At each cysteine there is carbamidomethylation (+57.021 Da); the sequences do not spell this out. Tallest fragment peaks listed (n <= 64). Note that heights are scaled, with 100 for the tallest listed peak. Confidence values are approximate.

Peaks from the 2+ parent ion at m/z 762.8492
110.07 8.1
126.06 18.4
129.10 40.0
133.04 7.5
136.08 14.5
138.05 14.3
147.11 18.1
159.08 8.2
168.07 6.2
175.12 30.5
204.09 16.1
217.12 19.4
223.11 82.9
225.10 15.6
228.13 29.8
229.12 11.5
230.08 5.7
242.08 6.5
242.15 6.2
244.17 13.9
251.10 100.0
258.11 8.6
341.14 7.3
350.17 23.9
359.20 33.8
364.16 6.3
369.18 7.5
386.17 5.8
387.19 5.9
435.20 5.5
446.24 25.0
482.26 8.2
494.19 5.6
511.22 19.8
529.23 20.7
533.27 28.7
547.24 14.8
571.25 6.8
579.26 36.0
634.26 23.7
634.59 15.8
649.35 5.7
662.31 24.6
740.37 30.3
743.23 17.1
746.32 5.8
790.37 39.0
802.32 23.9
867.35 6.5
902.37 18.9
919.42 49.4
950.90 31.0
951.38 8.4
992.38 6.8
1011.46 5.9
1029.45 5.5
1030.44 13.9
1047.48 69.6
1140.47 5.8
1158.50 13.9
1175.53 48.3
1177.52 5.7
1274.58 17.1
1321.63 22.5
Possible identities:
  SYVQQEQESSPSR - 0.99
Precursor error: -0.9 ppm; Backbone bonds with an ion: 10 of 12; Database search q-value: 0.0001; Protein: C2HC-type zinc-finger domain-containing protein (GL50803_0014069, A8BKJ5); Protein positions: 76-88; Taxon: Giardia intestinalis
Peak identities:
251.10 b2
223.11 a2
1047.48 y9
919.42 y8
1175.53 y10
790.37 y7
579.26 y10-H2O++
359.20 y3
175.12 y1
228.13 internal-VQ
533.27 y5
446.24 y4
662.31 y6
350.17 b3
1274.58 y11
136.08 immonium Y
1030.44 y9-NH3
1158.50 y10-NH3
258.11 internal-QE
386.17 internal-QQE
1029.45 y9-H2O

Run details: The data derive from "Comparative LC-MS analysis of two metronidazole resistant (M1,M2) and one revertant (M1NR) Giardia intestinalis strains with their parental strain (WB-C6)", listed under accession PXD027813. organism=Giardia lamblia ATCC 50803. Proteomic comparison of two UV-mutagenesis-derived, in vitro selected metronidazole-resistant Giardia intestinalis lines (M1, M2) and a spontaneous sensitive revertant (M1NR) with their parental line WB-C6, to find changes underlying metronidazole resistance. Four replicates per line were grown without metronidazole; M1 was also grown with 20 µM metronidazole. Conditions of this sample: material: trophozoite cells; medium: TYI-S-33; strain: WB-C6; genotype: parental, metronidazole sensitive. Proteolysis was carried out with trypsin. MS instrument: Q Exactive Plus | fragmentation: HCD.